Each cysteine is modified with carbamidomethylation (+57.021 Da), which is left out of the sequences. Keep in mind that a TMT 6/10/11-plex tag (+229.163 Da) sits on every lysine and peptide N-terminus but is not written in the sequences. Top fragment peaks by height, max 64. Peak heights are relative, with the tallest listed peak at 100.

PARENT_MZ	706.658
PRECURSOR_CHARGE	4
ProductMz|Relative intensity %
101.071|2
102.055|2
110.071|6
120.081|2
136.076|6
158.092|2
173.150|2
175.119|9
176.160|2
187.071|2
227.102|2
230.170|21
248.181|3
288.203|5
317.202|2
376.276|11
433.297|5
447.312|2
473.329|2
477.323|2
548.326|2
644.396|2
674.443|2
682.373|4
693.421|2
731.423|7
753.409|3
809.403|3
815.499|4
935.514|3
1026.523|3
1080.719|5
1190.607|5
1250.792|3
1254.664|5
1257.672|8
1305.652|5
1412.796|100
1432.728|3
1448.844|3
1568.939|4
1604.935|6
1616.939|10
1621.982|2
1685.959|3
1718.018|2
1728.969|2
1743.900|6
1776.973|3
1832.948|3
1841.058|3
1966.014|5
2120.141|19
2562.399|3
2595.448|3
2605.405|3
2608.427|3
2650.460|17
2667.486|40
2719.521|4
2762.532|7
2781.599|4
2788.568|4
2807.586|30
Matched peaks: 102.055 imm E, 120.081 imm F, 136.076 imm Y, 230.170 tag ion, 376.276 y1+, 447.312 y2+, 1080.719 y5+, 1621.982 y10+, 1743.900 b13+
Plausible peptides: {"FRPLNESEVNRGDKYIAK": 0.60}

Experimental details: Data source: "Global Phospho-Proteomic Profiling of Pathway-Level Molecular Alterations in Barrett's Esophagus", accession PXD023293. Material from Homo sapiens was analysed. Sample details: material: esophageal biopsy; multiplexed: Barrett's esophagus, paired adjacent normal and non-Barrett's control biopsies. Cleaved with trypsin. The measurements were made on Q Exactive HF-X. Fragment peaks have been charge-reduced to 1+ wherever their charge could be determined.